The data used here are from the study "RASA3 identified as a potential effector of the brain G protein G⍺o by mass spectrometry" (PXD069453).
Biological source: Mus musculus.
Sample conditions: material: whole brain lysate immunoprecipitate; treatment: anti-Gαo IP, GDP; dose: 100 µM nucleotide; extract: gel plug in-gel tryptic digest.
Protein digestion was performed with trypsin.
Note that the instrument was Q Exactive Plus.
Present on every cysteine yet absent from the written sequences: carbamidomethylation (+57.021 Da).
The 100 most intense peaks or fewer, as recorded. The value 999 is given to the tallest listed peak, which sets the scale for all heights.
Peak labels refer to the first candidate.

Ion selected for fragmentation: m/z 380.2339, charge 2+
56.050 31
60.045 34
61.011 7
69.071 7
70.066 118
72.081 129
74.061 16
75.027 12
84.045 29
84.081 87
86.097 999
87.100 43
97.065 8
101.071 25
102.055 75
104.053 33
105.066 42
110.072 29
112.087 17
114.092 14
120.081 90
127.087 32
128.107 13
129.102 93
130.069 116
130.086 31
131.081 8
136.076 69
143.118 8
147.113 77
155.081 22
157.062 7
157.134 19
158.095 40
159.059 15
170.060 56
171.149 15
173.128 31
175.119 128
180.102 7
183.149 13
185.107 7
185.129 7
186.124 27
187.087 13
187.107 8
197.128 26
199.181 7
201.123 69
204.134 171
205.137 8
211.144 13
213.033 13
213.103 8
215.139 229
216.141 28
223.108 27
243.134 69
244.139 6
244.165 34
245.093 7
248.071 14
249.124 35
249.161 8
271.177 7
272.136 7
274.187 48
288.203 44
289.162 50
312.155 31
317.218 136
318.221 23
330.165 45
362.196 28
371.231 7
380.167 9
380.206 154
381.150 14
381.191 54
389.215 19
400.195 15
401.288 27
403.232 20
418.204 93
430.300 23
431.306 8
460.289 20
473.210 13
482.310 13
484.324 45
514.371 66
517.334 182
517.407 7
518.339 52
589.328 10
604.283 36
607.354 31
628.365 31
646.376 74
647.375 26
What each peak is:
147.113	y1
204.134	y2
317.218	y3
430.300	y4
517.334	y5
646.376	y6
243.134	b2
330.165	b3
129.102	y1-H2O
130.086	y1-NH3
186.124	y2-H2O
187.107	y2-NH3
628.365	y6-H2O
312.155	b3-H2O
215.139	a2
371.231	prec-H2O^2
173.128	int SL-CO
201.123	int SL
60.045	S immonium
84.045	E-H2O immonium
84.081	K-NH3 immonium
86.097	L/I immonium
102.055	E immonium
87.100	L/I immonium iso1
205.137	y2 iso1
216.141	a2 iso1
244.139	b2 iso1
318.221	y3 iso1
431.306	y4 iso1
518.339	y5 iso1
647.375	y6 iso1
Best hit: LESLLGK
Certainty: good, 95%
Molecular formula: C34H62N8O11
Calculated monoisotopic mass: 758.4538 Da
Bond coverage: 6 of 6
Precursor neutral mass: 758.453 Da
Stretches of unproven order: none